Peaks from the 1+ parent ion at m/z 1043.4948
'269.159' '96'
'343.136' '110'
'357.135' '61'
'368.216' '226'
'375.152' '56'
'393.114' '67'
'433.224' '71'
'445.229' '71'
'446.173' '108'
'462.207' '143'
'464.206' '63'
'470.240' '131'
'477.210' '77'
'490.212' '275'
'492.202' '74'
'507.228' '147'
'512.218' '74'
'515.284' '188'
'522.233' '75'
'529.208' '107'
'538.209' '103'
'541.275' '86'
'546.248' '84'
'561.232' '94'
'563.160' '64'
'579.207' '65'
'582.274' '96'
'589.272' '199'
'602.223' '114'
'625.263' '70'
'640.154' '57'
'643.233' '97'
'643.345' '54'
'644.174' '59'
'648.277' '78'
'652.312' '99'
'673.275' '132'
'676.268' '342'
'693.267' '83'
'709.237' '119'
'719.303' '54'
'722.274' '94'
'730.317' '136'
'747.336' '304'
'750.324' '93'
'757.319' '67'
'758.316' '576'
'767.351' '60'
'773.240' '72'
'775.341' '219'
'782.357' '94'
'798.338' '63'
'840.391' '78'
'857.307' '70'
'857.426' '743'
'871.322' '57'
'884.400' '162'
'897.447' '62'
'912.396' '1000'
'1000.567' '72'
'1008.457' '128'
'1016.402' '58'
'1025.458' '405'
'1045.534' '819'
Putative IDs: {"GEPMNFVHL": "near certain, 98%"}
Formula: C47H70N12O13S
Explained intensity: 51%
Cleavages seen: 5 of 8
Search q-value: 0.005
Species: Homo sapiens
Neutral mass: 1042.488 Da
What each peak is: b8 912.396 | y7 857.426 | b7-NH3 758.316 | p-H2O 1025.458 | b6 676.268 | a7 747.336 | internal PMNF 490.212 | b7 775.341 | internal PMNFV 589.272 | y4 515.284 | a8 884.400 | internal PMN 343.136 | b5 529.208 | y2 269.159 | y7-NH3 840.391 | a6 648.277 | b7-H2O 757.319

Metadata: Species: Homo sapiens. Experimental condition: material: pleural effusion cells; clinical group: epithelioid malignant pleural mesothelioma; extract: HLA class I peptides (W6/32 immunoprecipitation). There was no protease digestion in this experiment. Acquisition instrument: Bruker Daltonics timsTOF series.